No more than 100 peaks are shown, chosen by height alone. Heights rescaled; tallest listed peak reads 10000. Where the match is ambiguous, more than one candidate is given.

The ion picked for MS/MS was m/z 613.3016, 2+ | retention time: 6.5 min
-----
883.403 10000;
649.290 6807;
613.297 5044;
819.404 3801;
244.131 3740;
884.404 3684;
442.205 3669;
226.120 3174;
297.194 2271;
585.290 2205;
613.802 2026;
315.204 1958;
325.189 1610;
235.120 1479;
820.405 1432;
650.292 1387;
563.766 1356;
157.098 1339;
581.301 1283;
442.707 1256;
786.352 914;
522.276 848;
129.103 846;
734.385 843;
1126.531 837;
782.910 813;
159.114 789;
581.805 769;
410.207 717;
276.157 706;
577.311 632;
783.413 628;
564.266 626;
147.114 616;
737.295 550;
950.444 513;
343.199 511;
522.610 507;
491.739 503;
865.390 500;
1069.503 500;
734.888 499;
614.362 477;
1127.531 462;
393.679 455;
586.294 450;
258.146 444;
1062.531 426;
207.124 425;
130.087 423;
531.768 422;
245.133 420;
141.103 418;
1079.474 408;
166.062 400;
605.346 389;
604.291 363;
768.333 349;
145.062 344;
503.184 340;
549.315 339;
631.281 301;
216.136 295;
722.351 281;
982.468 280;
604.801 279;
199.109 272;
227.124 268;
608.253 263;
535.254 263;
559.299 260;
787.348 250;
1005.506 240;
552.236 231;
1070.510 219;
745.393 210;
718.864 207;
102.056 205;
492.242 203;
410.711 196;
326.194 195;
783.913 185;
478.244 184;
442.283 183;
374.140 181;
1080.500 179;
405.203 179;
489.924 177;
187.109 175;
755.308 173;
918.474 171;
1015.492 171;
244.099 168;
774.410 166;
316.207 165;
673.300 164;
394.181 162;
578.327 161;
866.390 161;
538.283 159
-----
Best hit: VGSVPHPM[Oxidation]EEK (0.99)
Mods: oxidation on M8
Chemical formula: C52H84N14O18S
Theoretical neutral mass: 1224.5809 Da
Explained intensity: 87%
Cleavages seen: 10 of 10
Protein: Desulfoferrodoxin (DEACI_0924, A0A8S0WEM5)
Taxon: Acididesulfobacillus acetoxydans
Observed mass: 1224.589 Da
Peaks accounted for:
147.114  y1
276.157  y2
405.203  y3
552.236  y4
649.290  y5
786.352  y6
393.679  y6²⁺
883.403  y7
442.205  y7²⁺
982.468  y8
491.739  y8²⁺
1069.503  y9
535.254  y9²⁺
1126.531  y10
563.766  y10²⁺
157.098  b2
244.131  b3
343.199  b4
577.311  b6
950.444  b9
130.087  y1-NH3
258.146  y2-H2O
585.290  y5-CH4SO
631.281  y5-H2O
722.351  y6-CH4SO
768.333  y6-H2O
819.404  y7-CH4SO
865.390  y7-H2O
410.207  y7-CH4SO²⁺
918.474  y8-CH4SO
1005.506  y9-CH4SO
1062.531  y10-CH4SO
531.768  y10-CH4SO²⁺
226.120  b3-H2O
325.189  b4-H2O
559.299  b6-H2O
1015.492  b10-CH4SO
129.103  a2
216.136  a3
315.204  a4
549.315  a6
581.301  precursor-CH4SO²⁺
604.291  precursor-H2O²⁺
613.297  precursor²⁺
145.062  internal GS
159.114  internal SV-CO
187.109  internal SV
207.124  internal PH-CO
235.120  internal PH
374.140  internal PM[Oxidation]E
503.184  internal PM[Oxidation]EE
608.253  internal PHPM[Oxidation]E
737.295  internal PHPM[Oxidation]EE
102.056  imm E
227.124  b3-H2O M+1
245.133  b3 M+1
316.207  a4 M+1
326.194  b4-H2O M+1
394.181  y6²⁺ M+1
410.711  y7-CH4SO²⁺ M+1
442.707  y7²⁺ M+1
492.242  y8²⁺ M+1
564.266  y10²⁺ M+1
581.805  precursor-CH4SO²⁺ M+1
586.294  y5-CH4SO M+1
613.802  precursor²⁺ M+1
650.292  y5 M+1
787.348  y6 M+1
820.405  y7-CH4SO M+1
866.390  y7-H2O M+1
884.404  y7 M+1
1070.510  y9 M+1
1127.531  y10 M+1

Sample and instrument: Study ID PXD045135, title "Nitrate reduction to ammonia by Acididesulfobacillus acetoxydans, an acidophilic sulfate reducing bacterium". organism=Acididesulfobacillus acetoxydans. Recorded for this sample: strain: DSM 29876; material: cells; medium: anoxic basal medium with glycerol and yeast extract; time: mid-exponential phase; treatment: nitrate as electron acceptor (20 mM nitrate). Proteolysis: trypsin. The fragmentation method was HCD, and the measurements were made on Orbitrap Exploris 480.